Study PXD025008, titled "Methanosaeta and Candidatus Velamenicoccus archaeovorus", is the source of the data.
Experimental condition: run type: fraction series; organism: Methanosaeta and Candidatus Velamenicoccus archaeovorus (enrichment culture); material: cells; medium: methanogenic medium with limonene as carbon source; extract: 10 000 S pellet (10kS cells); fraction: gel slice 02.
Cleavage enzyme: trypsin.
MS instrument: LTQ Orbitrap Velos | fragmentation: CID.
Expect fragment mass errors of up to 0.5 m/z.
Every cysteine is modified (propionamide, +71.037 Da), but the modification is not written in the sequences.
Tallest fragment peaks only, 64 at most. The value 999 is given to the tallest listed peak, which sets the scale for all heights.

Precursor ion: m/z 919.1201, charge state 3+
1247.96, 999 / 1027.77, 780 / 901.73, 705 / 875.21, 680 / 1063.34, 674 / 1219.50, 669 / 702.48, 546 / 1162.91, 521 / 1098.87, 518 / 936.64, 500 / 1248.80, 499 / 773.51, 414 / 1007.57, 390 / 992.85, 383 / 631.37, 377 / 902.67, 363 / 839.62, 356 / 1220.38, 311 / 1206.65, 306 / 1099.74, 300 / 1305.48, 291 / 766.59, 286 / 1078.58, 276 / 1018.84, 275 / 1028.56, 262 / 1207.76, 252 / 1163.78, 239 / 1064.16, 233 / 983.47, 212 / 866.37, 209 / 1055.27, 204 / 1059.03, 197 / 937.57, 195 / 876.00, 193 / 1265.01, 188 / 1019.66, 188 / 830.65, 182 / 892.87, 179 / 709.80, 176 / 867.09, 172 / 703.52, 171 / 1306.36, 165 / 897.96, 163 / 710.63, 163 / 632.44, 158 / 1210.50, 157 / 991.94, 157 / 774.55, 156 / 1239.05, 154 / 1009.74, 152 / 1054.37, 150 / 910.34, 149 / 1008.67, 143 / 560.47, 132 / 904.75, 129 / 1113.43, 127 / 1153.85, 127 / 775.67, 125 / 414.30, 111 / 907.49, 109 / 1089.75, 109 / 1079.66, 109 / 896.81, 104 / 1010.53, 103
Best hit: NLWVQPSSHDAGGSIGAAAYAAAQLGDK, secure
Formula: C120H183N35O40
Monoisotopic mass: 2754.3362 Da
Bonds covered: 14 of 27
Peak assignments: b26 2+ (1247.96) | b21 2+ (1027.77) | b18 2+ (875.21) | b22 2+ (1063.34) | b25 2+ (1219.50) | y7 (702.48) | b24 2+ (1162.91) | b23 2+ (1098.87) | y9 (936.64) | y8 (773.51) | y10 (1007.57) | y6 (631.37) | b17 2+ (839.62) | y13 (1206.65) | b27 2+ (1305.48) | b15-H2O 2+ (766.59) | y11 (1078.58) | y13 iso1 (1207.76) | y9 iso1 (937.57) | b17-H2O 2+ (830.65) | y7 iso1 (703.52) | y6 iso1 (632.44) | b20 2+ (991.94) | y8 iso1 (774.55) | y22 2+ (1009.74) | b19 2+ (910.34) | y10 iso1 (1008.67) | y5 (560.47) | b3 (414.30) | b23-H2O 2+ (1089.75) | y11 iso1 (1079.66)